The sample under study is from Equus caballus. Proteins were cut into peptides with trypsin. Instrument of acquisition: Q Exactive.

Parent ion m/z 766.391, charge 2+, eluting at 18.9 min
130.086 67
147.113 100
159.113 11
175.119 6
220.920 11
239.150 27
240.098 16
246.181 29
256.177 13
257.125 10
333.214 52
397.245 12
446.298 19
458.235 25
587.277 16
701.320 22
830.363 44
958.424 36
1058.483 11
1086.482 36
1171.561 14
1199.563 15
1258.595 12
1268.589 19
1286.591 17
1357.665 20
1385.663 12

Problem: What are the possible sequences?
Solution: VRSDENEQQLSVK (very high)

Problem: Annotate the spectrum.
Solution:
y1	147.113
y1-NH3	130.086
y3	333.214
b7	830.363
b9	1086.482
b8	958.424
y2	246.181
b2-NH3	239.150
b4	458.235
b6	701.320
a12	1357.665
y4	446.298
b11-H2O	1268.589
b11	1286.591
b5	587.277
b10	1199.563
y10-H2O	1171.561
b2	256.177
y11-H2O	1258.595
b12	1385.663
a9	1058.483
internal QQ	257.125

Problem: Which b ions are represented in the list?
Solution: b2, b4, b5, b6, b7, b8, b9, b10, b11 and b12.

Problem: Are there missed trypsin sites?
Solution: The count is 1, after R2.